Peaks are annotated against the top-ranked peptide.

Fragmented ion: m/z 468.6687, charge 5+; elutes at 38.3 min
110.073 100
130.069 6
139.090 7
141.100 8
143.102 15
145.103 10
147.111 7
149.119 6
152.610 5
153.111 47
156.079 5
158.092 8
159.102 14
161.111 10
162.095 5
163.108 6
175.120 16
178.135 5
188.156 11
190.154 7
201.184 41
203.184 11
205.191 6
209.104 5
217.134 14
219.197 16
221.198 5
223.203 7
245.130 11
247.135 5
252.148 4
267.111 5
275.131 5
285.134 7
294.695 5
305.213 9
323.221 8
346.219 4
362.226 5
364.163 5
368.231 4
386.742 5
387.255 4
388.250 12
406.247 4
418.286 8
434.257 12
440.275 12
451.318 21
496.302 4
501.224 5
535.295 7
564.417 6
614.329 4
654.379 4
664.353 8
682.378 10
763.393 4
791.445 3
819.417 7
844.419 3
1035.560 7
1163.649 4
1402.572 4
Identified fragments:
451.318,y1
434.257,b1
535.295,b2
682.378,b3
819.417,b4
763.393,b10++
664.353,b3-H2O
654.379,a3
364.163,int. PEH
501.224,int. PEHH
110.073,imm. H
305.213,intact tag
Likeliest peptide: [iTRAQ8plex]-ETFHPFVPEHHLIK[iTRAQ8plex], 90%
Mods: an iTRAQ 8-plex tag on the N-terminus and an iTRAQ 8-plex tag on K14; Precursor mass error: +1.0 ppm; Intensity explained: 30%; Bond coverage: 6 of 13; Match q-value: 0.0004; Protein match: Glycoprotein-N-acetylgalactosamine 3-beta-galactosyltransferase 1 (C1GALT1, Q9NS00); Protein positions: 264-277

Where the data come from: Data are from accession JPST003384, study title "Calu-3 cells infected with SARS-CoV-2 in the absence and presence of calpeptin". Sample organism: Homo sapiens. Sample details: strain: Calu-3; material: cells. Enzyme: trypsin. Instrument of acquisition: TripleTOF 5600.